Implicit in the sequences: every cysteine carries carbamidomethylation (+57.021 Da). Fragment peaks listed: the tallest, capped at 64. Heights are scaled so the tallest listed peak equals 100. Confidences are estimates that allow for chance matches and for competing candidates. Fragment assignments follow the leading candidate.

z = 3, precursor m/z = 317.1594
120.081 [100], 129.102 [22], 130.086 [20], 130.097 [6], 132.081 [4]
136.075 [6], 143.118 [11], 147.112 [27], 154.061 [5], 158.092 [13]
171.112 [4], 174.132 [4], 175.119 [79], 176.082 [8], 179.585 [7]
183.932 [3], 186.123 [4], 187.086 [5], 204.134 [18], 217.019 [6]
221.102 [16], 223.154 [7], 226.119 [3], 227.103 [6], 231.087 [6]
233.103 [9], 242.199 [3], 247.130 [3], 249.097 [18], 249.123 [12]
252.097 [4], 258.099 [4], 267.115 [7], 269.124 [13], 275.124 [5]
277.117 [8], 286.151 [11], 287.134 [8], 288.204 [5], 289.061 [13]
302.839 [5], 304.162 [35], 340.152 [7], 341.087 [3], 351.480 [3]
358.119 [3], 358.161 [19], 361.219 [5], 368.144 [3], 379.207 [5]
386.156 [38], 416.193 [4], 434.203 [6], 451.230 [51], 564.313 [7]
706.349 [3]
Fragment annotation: 120.081 immonium F; 158.092 y1-NH3+; 175.119 y1+; 221.102 a2+; 226.119 y3++; 231.087 b2-H2O+; 247.130 internal-HH-CO; 249.097 b2+; 249.123 internal-FE-CO; 275.124 internal-HH; 277.117 internal-FE; 286.151 y2-H2O+; 287.134 y2-NH3+; 304.162 y2+; 358.161 a3+; 368.144 b3-H2O+; 386.156 b3+; 434.203 y3-NH3+; 451.230 y3+; 564.313 y4+
First choice: [Gln->pyro-Glu]-QHHIFER (0.99)
Formula: C43H60N14O11
Monoisotopic mass: 948.4566 Da
Matched intensity: 62%
Backbone bonds with an ion: 5 of 6
Protein match: Chaperone protein DnaJ (dnaJ, B4F2V6)
Protein positions: 254-260
Measured neutral mass: 948.456 Da

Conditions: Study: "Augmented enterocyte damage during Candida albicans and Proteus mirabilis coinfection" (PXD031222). Species in the dataset: Candida albicans and Proteus mirabilis HI4320. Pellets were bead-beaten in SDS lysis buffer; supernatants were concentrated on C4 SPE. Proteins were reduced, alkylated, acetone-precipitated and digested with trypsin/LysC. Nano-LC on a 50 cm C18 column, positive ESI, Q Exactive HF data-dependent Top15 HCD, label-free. Sample conditions: strain: HI4320; medium: KBM cell culture medium; treatment: none (unconditioned medium); time: 5 h. The protease here was trypsin. Instrument for these spectra: Q Exactive HF.